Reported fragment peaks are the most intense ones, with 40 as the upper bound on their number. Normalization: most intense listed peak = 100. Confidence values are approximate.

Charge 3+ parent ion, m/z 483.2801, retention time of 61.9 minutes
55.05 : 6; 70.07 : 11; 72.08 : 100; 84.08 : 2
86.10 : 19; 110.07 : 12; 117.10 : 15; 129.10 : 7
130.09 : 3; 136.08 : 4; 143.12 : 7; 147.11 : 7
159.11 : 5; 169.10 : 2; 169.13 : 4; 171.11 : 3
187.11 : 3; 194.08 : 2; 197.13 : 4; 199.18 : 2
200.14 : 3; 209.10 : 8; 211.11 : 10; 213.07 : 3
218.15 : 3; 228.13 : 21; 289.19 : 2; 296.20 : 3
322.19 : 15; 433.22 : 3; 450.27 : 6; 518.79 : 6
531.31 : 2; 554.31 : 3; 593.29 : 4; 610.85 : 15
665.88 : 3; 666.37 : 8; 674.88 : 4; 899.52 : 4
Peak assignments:
70.07	imm P
72.08	imm V
84.08	imm K-NH3
86.10	imm L/I
110.07	imm H
129.10	y1-H2O
130.09	y1-NH3
147.11	y1
200.14	a2
209.10	int(AH)
211.11	b2-NH3
218.15	y2
228.13	b2
289.19	y3
322.19	int(IAH)
450.27	y9++
518.79	y10++
531.31	y5
554.31	y11++
610.85	y12++
665.88	y13-H2O++
666.37	y13-NH3++
674.88	y13++
899.52	y9
Top candidate: VQIAHPSALLEAAK
Certainty: very high, 99%
Modifications: none | Explained intensity: 80% | Neutral mass: 1446.818 Da | Stretches of unproven order: P6-L9, L10-E11

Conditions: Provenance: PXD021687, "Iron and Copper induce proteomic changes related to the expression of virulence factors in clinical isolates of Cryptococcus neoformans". Sample organism: Cryptococcus neoformans VNI. The digestion used trypsin. Acquisition was done on Q Exactive HF.